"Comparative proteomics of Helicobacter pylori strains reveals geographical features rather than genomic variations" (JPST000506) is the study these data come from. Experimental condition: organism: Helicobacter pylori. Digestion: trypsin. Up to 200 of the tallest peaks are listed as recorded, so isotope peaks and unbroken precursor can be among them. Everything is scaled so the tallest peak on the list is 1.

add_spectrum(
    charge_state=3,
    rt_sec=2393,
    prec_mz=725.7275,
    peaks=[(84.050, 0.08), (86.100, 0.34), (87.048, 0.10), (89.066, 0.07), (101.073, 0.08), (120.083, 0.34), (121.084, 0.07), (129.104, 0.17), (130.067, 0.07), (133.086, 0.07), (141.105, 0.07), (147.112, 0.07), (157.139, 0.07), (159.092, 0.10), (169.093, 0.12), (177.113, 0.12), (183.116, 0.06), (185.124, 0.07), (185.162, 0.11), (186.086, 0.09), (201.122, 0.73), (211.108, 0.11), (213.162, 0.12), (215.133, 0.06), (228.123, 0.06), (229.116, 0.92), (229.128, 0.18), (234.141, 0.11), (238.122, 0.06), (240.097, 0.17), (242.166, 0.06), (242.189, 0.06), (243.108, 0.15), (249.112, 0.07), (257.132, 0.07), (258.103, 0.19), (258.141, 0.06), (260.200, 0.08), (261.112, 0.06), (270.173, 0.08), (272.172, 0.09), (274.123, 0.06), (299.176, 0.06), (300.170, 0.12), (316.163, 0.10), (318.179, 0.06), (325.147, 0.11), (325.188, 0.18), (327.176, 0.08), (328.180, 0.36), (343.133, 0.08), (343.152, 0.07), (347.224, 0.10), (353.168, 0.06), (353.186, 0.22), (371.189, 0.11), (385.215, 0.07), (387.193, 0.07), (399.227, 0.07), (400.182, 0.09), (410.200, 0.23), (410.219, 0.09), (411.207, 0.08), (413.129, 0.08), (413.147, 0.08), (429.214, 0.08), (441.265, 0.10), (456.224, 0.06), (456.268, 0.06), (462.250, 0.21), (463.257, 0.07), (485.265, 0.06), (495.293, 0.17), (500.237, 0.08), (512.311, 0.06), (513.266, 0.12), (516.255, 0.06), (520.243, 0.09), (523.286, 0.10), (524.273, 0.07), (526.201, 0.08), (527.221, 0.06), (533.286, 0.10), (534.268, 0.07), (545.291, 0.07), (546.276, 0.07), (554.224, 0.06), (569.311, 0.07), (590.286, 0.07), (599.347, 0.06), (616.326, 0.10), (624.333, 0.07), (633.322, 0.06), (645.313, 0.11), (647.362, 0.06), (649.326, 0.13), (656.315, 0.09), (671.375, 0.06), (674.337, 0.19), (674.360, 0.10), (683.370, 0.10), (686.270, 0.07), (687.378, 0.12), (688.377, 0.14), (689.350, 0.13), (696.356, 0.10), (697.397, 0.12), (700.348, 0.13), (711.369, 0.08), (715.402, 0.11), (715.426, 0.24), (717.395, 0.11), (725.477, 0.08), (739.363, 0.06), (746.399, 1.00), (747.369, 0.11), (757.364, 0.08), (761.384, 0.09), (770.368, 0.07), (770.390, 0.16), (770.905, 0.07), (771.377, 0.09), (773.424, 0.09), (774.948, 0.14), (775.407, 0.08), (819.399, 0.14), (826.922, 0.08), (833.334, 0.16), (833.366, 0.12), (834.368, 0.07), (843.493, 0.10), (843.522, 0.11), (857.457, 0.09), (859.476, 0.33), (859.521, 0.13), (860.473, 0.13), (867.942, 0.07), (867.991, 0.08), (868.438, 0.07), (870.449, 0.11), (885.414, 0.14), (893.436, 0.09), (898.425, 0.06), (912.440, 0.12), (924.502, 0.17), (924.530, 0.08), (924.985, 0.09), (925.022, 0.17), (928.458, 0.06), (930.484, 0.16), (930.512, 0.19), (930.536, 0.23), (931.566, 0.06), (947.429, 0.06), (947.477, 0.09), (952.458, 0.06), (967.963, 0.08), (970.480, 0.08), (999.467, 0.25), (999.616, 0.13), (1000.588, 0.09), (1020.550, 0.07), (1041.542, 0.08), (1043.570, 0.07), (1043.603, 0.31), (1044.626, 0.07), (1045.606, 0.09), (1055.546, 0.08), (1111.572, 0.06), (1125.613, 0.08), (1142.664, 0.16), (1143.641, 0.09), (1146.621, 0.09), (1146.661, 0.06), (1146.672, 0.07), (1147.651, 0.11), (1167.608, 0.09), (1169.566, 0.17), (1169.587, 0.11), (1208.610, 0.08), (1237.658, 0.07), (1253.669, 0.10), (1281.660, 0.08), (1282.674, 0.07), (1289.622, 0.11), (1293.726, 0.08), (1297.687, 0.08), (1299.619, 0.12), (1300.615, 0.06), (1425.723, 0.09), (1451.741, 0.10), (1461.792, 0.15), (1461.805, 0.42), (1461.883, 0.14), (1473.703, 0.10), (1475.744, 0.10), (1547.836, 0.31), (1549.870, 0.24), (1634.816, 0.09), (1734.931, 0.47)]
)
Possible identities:
* DLVLWSPAFFGVKPNMIIK (0.65)
* another sequence or form (0.35)
What each peak is: 147.112: y1, 260.200: y2, 715.426: y6, 843.522: y7, 999.616: y9, 1146.661: y10, 1293.726: y11, 647.362: y11 2+, 1461.805: y13, 774.948: y14 2+, 1734.931: y15, 924.502: y16 2+, 229.116: b2, 328.180: b3, 441.265: b4, 859.476: y15-NH3 2+, 211.108: b2-H2O, 696.356: b6-H2O, 770.905: b14-NH3 2+, 893.436: b16-NH3 2+, 201.122: a2, 316.163: int. PAF, 456.224: int. PNMI, 569.311: int. PNMII, 120.083: imm(F), 159.092: imm(W)